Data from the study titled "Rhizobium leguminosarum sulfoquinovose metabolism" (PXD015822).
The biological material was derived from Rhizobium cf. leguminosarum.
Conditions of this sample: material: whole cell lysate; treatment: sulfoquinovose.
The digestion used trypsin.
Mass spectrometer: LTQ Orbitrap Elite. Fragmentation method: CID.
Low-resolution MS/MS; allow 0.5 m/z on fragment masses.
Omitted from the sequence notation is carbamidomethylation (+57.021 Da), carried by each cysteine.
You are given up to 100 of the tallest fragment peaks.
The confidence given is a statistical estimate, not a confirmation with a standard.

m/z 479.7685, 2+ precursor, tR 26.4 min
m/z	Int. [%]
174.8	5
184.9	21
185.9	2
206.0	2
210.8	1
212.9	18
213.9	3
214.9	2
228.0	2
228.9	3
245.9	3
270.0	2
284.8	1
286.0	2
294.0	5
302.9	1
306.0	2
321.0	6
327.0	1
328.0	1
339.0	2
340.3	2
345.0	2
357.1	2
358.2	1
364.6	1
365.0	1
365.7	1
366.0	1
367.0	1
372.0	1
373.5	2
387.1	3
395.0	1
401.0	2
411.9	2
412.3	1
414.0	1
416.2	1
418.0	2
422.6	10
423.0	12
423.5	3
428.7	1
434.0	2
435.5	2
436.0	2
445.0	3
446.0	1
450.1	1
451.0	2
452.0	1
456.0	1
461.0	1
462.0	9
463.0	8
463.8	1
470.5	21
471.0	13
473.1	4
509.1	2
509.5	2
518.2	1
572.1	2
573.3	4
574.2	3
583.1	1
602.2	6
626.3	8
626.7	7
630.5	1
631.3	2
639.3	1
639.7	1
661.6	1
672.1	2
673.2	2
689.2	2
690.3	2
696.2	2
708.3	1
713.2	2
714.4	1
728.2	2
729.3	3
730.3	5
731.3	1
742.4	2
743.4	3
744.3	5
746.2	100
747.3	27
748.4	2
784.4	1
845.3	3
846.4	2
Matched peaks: y1 = 174.8, y2 = 245.9, y4 = 473.1, y5 = 602.2, y6 = 689.2, y7 = 746.2, y8 = 845.3, y8++ = 423.0, b2 = 212.9, b3 = 270.0, y2-NH3 = 228.9, y7-H2O = 728.2, b4-H2O = 339.0, a2 = 184.9, a6 = 572.1, parent-H2O++ = 470.5, y7 isotope = 747.3, y8 isotope = 846.4
Putative IDs:
1. LVGSENLAR (0.99)
Modifications: none; Monoisotopic mass: 957.5243 Da; Precursor mass error: -2.0 ppm; Share of listed intensity explained: 55%; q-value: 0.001; Precursor neutral mass: 957.522 Da